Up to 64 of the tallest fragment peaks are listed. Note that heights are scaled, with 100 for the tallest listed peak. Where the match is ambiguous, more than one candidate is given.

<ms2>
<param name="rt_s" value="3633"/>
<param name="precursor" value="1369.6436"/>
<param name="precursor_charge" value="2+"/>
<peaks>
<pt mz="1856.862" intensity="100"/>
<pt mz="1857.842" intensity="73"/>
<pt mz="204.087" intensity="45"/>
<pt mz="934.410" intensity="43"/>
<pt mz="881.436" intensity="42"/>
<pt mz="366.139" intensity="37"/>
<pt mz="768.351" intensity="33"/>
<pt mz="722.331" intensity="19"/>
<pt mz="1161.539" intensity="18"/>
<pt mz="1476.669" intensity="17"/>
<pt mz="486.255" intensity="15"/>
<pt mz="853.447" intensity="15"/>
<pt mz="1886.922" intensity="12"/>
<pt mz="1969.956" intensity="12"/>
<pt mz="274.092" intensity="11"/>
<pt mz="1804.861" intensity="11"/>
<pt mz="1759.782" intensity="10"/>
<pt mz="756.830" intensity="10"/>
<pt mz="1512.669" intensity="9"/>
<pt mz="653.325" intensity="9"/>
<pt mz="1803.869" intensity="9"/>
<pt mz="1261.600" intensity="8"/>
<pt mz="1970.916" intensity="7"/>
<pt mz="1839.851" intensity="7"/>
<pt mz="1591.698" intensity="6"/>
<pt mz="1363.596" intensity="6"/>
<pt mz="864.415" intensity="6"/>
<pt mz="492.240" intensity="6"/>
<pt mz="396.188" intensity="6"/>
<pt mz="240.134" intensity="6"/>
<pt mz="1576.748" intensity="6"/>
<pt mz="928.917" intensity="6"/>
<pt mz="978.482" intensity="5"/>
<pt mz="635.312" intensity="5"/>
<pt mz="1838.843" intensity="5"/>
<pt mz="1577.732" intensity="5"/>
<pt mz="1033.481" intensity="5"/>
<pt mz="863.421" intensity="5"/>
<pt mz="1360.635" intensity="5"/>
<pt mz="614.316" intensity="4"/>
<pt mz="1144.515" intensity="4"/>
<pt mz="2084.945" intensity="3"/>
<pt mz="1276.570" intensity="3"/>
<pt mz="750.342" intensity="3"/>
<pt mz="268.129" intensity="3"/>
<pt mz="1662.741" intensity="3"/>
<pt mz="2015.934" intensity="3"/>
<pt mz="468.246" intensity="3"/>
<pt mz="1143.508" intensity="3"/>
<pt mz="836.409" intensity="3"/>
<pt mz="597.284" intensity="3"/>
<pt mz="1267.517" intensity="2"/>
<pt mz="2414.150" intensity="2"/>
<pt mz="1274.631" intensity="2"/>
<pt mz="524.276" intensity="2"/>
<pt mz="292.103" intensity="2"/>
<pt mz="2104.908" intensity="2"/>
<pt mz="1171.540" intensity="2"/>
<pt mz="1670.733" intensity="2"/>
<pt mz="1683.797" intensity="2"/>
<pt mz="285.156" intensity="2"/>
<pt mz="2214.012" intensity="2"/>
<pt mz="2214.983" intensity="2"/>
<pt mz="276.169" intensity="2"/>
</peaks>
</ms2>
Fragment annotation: no assignments
Putative IDs: unassigned
Observed mass: 2737.273 Da

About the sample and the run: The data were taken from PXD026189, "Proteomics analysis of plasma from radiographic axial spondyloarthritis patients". The sample originates from Homo sapiens. Recorded for this sample: material: depleted plasma; treatment: adalimumab; clinical group: axial spondyloarthritis, non-responder. The enzyme used for digestion was trypsin. The experiment used Q Exactive HF as its mass spectrometer.